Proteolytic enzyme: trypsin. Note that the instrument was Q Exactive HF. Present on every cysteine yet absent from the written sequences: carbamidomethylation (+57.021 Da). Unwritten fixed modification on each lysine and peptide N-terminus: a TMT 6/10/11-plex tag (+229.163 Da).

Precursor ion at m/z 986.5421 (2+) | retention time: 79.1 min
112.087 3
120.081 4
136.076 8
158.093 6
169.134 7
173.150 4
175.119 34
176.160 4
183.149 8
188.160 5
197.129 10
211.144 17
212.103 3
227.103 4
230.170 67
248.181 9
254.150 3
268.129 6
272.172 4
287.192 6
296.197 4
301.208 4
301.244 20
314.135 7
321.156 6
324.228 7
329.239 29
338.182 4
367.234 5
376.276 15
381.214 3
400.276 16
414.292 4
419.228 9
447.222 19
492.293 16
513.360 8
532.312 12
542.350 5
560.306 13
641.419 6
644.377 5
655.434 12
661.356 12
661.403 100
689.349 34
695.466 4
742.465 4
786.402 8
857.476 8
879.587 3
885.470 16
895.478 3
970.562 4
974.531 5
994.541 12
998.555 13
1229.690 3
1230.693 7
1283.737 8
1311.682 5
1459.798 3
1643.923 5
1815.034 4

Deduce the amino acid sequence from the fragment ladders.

In neutral form, the 2+ precursor at m/z 986.5421 has a mass of 1971.070 Da.

y ions read from the C-terminal end; the starting point is water plus a proton (19.018):
y1 175.119: +156.101 = R
y2 338.182: +163.063 = Y
y 661.403: +323.221 = a stretch that the mass alone does not identify
y 974.531: +313.128 = a stretch that the mass alone does not identify
y 1283.737: +309.206 = a stretch that the mass alone does not identify
Gap from the last y ion to MH+: 688.34 = a stretch that the mass alone does not identify

b series, N-terminal residue first, counted from a proton (1.007):
b1 287.192: +286.185 = G with the terminal +229.16
b2 447.222: +160.030 = C(+57.02)
b3 560.306: +113.084 = L/I
b4 689.349: +129.043 = E
b5 786.402: +97.053 = P
b6 885.470: +99.068 = V
b7 998.555: +113.085 = L/I
b 1311.682: +313.127 = a stretch that the mass alone does not identify

What the steps support is GCLEPVL(313.127 Da)(323.221 Da)YR; they leave the rest open. Read L as L or I.

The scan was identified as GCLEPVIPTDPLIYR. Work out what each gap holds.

PTD weighs 313.127, for the gap of 313.127.
PLI weighs 323.221, for the gap of 323.221.
Peptide mass: 1971.070 Da (calculated).

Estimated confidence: 0.99
Peak identities: 112.087 Imm-R-NH3, 136.076 Imm-Y, 158.093 y1-NH3, 169.134 internal PV-CO, 175.119 y1, 183.149 internal IP-CO, 197.129 internal PV, 211.144 internal IP, 227.103 internal EP, 230.170 whole tag, 287.192 b1, 314.135 internal PTD, 321.156 y2-NH3, 324.228 internal PLI, 338.182 y2, 419.228 a2, 447.222 b2, 532.312 a3, 560.306 b3, 644.377 y5-NH3, 661.356 a4, 661.403 y5, 689.349 b4, 786.402 b5, 857.476 a6, 885.470 b6, 970.562 a7, 974.531 y8, 998.555 b7, 1283.737 y11, 1311.682 b10
Another precursor seems to contribute: VAIQTPVYALALTPER (2+), giving 400.276 b2, 513.360 b3, 641.419 b4, 742.465 b5, 1229.690 y11